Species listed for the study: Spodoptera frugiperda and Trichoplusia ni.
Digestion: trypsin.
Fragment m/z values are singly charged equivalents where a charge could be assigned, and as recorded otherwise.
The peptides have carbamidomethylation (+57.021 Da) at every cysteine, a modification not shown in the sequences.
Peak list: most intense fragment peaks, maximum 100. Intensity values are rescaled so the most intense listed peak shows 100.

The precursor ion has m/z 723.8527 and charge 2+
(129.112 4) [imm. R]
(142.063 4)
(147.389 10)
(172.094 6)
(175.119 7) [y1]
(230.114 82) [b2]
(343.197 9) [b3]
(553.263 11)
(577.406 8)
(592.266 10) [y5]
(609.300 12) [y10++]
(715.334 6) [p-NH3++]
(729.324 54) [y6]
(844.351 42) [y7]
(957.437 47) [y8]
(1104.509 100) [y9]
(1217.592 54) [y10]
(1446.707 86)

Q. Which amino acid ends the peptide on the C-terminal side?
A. That is arginine (R).

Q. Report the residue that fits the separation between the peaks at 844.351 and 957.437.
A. The residue mass of leucine or isoleucine (L/I) is 113.084, which matches the gap of 113.086.

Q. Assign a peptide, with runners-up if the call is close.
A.
  TQIFLDHNSSER, almost certain, 99%

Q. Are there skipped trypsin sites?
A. None were missed.

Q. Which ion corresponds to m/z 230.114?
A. m/z 230.114 corresponds to b2, i.e. the first 2 residues (TQ), charge 1+.

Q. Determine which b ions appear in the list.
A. b2 and b3.